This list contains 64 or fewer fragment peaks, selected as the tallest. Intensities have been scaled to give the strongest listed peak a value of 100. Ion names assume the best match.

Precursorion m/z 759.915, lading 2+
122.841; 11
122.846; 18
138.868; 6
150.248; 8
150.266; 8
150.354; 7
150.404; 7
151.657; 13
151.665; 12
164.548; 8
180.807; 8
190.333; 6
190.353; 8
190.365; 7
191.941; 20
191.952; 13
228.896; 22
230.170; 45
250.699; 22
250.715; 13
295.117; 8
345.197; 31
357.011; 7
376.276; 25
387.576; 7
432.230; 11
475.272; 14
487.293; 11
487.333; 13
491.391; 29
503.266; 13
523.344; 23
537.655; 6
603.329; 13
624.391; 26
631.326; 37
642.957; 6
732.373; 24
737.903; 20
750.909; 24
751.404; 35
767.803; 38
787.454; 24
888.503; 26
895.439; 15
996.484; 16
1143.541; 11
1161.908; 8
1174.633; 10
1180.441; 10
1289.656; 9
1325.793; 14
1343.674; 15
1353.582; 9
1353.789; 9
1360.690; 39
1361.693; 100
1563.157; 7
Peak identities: 376.276 y1+ +K[TMT6plex] | 523.344 y2+ +F | 624.391 y3+ +T | 787.454 y4+ +Y | 888.503 y5+ +T | 1174.633 y8+ +SAQ | 345.197 b1+ +[TMT6plex]-D | 432.230 b2+ +S | 503.266 b3+ +A | 631.326 b4+ +Q | 732.373 b5+ +T | 895.439 b6+ +Y | 996.484 b7+ +T | 475.272 a3+ | 603.329 a4+ | 750.909 precursor-H2O++ | 751.404 precursor-NH3++ | 230.170 tag ion
Top hit: [TMT6plex]-DSAQTYTFK[TMT6plex]
Certainty: very high, 99%
Modified residues: a TMT 6/10/11-plex tag on the N-terminus and a TMT 6/10/11-plex tag on K9
Molecular formula: C63[13C]8H109N13[15N]2O21
Calculated mass: 1517.8132 Da
Explained intensity: 41%
Precursor neutral mass: 1517.815 Da

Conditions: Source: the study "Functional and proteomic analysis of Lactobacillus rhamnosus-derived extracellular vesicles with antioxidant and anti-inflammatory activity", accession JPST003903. Sample species: Lacticaseibacillus rhamnosus. Sample conditions: strain: BS-Pro-8 (KCTC 15876BP); material: bacterial vesicles (extracellular vesicles and cell-derived vesicles, pooled); method: TMT 6-plex, nano-LC C18, Orbitrap Exploris 480; tmt channels: extracellular vesicles and cell-derived vesicles. Enzyme: trypsin. Fragmentation mode: HCD.